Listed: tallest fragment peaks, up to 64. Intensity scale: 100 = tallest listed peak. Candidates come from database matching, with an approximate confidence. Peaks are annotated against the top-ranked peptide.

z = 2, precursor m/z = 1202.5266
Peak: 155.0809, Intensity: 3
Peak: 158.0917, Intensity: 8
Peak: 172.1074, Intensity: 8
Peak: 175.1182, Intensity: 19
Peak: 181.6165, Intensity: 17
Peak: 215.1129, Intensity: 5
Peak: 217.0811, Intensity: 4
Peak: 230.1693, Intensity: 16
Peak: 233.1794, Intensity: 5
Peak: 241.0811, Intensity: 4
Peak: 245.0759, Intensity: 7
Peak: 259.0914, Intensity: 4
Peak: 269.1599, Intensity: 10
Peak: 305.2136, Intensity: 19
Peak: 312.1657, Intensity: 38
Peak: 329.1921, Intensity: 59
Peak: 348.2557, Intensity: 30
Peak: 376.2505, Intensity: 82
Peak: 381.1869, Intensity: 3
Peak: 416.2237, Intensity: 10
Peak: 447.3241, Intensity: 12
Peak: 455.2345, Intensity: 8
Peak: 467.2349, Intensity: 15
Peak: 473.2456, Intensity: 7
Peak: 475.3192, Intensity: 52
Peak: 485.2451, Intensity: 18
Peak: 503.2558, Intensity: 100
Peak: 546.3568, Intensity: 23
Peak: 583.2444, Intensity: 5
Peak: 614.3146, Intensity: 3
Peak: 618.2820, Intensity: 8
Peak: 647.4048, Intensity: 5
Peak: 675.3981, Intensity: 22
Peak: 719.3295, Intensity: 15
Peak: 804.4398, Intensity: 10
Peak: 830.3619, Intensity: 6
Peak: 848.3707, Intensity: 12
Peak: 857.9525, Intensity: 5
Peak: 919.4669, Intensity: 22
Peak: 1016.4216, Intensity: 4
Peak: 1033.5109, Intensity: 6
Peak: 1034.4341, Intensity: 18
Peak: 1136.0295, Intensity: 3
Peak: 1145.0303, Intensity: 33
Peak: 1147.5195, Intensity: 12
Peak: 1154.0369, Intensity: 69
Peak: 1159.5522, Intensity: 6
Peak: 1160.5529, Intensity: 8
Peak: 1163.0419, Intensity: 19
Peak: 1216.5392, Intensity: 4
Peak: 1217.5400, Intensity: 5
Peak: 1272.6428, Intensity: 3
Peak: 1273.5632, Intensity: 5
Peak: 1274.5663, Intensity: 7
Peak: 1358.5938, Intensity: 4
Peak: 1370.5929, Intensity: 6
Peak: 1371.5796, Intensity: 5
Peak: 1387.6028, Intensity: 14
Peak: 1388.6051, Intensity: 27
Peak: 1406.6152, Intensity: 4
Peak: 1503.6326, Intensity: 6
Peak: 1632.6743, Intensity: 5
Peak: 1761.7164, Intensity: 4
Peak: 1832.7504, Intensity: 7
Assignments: 175.1182 y1, 329.1921 y3, 416.2237 y4, 503.2558 y5, 618.2820 y6, 719.3295 y7, 848.3707 y8, 1034.4341 y10, 1147.5195 y11, 376.2505 b1, 475.3192 b2, 546.3568 b3, 675.3981 b4, 804.4398 b5, 919.4669 b6, 1033.5109 b7, 158.0917 y1-NH3, 215.1129 y2-NH3, 312.1657 y3-NH3, 485.2451 y5-H2O, 830.3619 y8-H2O, 1016.4216 y10-H2O, 1216.5392 y12-H3PO4, 1273.5632 y13-H3PO4, 1387.6028 y14-H3PO4, 1159.5522 b9-H3PO4, 1272.6428 b10-H3PO4, 348.2557 a1, 447.3241 a2, 647.4048 a4, 155.0809 int(PG), 217.0811 int(TD), 241.0811 int(EE-H2O), 245.0759 int(ED), 259.0914 int(EE), 305.2136 whole tag, 1160.5529 b9-H3PO4 isotope, 1217.5400 y12-H3PO4 isotope, 1274.5663 y13-H3PO4 isotope
Best match: [+304.2071]-AVAEEDNGS[+79.9663]IGEETDSSPGR
Estimated confidence: 99%
PTMs: a TMTpro tag on the N-terminus and phosphorylation on S9; Molecular formula: C87[13C]7H152N25[15N]2O44P; Precursor error: -0.5 ppm; Share of listed intensity explained: 70%; Cleavages seen: 16 of 19; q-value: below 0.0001; Organism: Homo sapiens; Order not shown by the fragments: G8-S9, G11-E12, P18-G19

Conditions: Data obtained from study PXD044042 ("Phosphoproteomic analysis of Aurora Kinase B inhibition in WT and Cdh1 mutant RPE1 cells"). The sample is from Homo sapiens. Experimental condition: strain: RPE1; material: cells; tmt mix: wild type and Cdh1 mutant, barasertib and untreated. The proteins were cleaved with trypsin. Data were collected with HCD fragmentation on Orbitrap Eclipse.